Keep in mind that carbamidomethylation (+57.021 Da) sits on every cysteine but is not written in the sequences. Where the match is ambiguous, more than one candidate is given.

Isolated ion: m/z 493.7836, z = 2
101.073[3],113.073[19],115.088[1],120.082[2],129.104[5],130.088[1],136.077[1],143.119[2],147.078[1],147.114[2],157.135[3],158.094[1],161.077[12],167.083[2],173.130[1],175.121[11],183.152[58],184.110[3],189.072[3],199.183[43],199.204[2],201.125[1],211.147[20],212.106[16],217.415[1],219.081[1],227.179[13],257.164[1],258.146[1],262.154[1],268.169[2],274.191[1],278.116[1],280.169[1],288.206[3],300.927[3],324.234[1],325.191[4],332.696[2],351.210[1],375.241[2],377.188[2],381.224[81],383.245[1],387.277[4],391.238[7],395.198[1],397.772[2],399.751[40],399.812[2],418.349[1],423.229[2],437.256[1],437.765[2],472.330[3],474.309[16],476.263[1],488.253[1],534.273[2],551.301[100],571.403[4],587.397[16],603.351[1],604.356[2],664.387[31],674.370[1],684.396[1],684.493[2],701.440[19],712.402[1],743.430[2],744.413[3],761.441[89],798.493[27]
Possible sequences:
1) GMPNLSVIR (prob. 99%)
Mods: none
Backbone bonds with an ion: 7 of 8
Precursor neutral mass: 985.553 Da
Stretches of unproven order: G1-M2
Annotated peaks: y1-NH3 (158.094), a2 (161.077), y1 (175.121), b2 (189.072), y2 (288.206), int(PNL) (325.191), y3 (387.277), y7-NH3++ (391.238), y7++ (399.751), y4 (474.309), y5 (587.397), y6 (701.440), y7 (798.493)

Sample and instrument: Recorded for this sample: material: bacterial cells; medium: meat simulation medium; time: exponential growth phase. The digesting enzyme was trypsin. How were the spectra acquired? On Q Exactive HF-X, using HCD.